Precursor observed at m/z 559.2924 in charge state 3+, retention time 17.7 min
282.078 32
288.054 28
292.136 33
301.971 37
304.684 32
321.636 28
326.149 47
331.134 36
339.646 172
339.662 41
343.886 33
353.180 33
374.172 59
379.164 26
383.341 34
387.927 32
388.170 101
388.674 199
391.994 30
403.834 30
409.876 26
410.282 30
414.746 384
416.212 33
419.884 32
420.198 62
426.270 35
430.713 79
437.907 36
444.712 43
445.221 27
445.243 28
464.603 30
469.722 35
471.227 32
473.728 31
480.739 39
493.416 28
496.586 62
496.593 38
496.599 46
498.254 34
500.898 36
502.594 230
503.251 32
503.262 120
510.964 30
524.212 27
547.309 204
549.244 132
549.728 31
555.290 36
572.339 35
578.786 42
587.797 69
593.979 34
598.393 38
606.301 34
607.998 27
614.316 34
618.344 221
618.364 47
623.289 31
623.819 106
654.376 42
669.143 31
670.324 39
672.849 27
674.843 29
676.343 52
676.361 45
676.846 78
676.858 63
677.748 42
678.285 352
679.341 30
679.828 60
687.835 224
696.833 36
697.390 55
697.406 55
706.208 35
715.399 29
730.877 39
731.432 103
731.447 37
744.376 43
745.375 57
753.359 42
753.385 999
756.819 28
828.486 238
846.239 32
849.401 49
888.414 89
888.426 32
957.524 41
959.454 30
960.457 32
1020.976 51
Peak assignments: 547.309 -> y5; 618.344 -> y6 +A; 731.432 -> y7 +L; 828.486 -> y8 +P; 414.746 -> y8++; 957.524 -> y9 +E; 676.343 -> y12++ +HQE; 753.385 -> y14++ +PG; 502.594 -> y14+++; 672.849 -> b13++; 744.376 -> y14-H2O++; 416.212 -> KSAE internal; 420.198 -> PGHQ internal; 524.212 -> HQEE internal; 549.244 -> PGHQE internal; 678.285 -> PGHQEE internal; 676.846 -> y12++ M+1
Possible peptides: {"AVPGHQEEPLAKSAEL": "99%"}
Mass error: -1.4 ppm
Bonds covered: 8 of 15
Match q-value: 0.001
Protein match: SID1 transmembrane family member 1 (Sidt1, Q6AXF6)
Residues: 20-35
Order not fixed by the main ion series: A1-V2, P3-G4, H5-E7, K12-S13, A14-L16

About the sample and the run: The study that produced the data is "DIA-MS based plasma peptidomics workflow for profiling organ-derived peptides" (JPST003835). Sample species: Mus musculus. Conditions of this sample: material: hippocampus; extract: endogenous peptide extract. Note that the peptides were measured with no protease digestion. Note that the instrument was timsTOF HT.